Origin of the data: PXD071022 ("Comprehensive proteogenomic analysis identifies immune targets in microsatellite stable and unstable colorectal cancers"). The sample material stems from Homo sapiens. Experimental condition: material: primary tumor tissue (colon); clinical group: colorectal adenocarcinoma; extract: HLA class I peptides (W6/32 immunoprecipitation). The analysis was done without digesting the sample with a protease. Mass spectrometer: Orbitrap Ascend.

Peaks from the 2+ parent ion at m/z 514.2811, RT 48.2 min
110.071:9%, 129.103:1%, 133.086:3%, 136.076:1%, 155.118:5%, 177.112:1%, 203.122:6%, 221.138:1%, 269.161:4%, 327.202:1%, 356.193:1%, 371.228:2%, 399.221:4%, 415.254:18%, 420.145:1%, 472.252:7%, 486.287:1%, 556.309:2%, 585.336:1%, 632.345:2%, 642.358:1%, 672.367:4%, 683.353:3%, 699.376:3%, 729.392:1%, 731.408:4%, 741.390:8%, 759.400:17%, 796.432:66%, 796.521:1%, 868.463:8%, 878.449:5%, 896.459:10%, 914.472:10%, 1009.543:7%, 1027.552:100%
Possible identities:
1. RTVDLSSHL | high, 99%
Molecular formula: C43H74N14O15
Mass error: +1.8 ppm
Intensity explained: 56%
Protein match: Dolichyl-diphosphooligosaccharide--protein glycosyltransferase subunit 1 (RPN1, P04843)
Protein's organism: Homo sapiens
Precursor neutral mass: 1026.548 Da
Order not shown by the fragments: R1-D4
Annotation: imm H (110.071), y2 (269.161), y3 (356.193), b4 (472.252), y5 (556.309), b5 (585.336), b6 (672.367), a7 (731.408), b7-H2O (741.390), b7 (759.400), a8 (868.463), b8-H2O (878.449), b8 (896.459), p (1027.552)